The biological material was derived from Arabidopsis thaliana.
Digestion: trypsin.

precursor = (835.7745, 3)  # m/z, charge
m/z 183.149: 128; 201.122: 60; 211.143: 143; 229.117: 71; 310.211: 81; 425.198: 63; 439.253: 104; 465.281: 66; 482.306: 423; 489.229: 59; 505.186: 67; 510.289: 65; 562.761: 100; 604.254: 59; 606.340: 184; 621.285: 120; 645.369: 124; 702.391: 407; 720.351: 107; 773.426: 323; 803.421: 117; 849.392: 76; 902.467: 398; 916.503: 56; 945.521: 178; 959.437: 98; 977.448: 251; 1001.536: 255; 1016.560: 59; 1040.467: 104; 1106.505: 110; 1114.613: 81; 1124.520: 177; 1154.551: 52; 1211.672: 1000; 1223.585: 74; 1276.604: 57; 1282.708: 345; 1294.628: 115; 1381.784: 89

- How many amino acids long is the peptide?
  Residues: 22.

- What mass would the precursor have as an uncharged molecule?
  That works out to 2504.302 Da: (m/z − 1.00728) × 3.

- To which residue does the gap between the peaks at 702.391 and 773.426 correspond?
  A difference of 71.035 is observed; it matches alanine (A), residue mass 71.037.

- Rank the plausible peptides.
  QTYEVVEQFVAPLVEAGYPPLR
Confidence: very high

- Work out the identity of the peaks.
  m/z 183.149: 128 internal PL-CO; 201.122: 60 internal EV-CO; 211.143: 143 internal PL; 229.117: 71 internal EV; 310.211: 81 internal PLV; 425.198: 63 ?; 439.253: 104 internal PLVE; 465.281: 66 y(4)-NH3; 482.306: 423 y(4); 489.229: 59 ?; 505.186: 67 b(4)-NH3; 510.289: 65 internal PLVEA; 562.761: 100 ?; 604.254: 59 b(5)-NH3; 606.340: 184 y(11)^2; 621.285: 120 b(5); 645.369: 124 y(5); 702.391: 407 y(6); 720.351: 107 b(6); 773.426: 323 y(7); 803.421: 117 ?; 849.392: 76 b(7); 902.467: 398 y(8); 916.503: 56 ?; 945.521: 178 ?; 959.437: 98 b(8)-H2O; 977.448: 251 b(8); 1001.536: 255 y(9); 1016.560: 59 ?; 1040.467: 104 ?; 1106.505: 110 b(9)-H2O; 1114.613: 81 y(10); 1124.520: 177 b(9); 1154.551: 52 ?; 1211.672: 1000 y(11); 1223.585: 74 b(10); 1276.604: 57 b(11)-H2O; 1282.708: 345 y(12); 1294.628: 115 b(11); 1381.784: 89 y(13)

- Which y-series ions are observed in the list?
  y4, y5, y6, y7, y8, y9, y10, y11, y12 and y13.

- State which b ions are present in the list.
  b5, b6, b7, b8, b9, b10 and b11.

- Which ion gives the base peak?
  The peak at m/z 1211.672 is assigned to y(11), which represents the last 11 residues (PLVEAGYPPLR), charge 1+.

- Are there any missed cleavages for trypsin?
  There are none.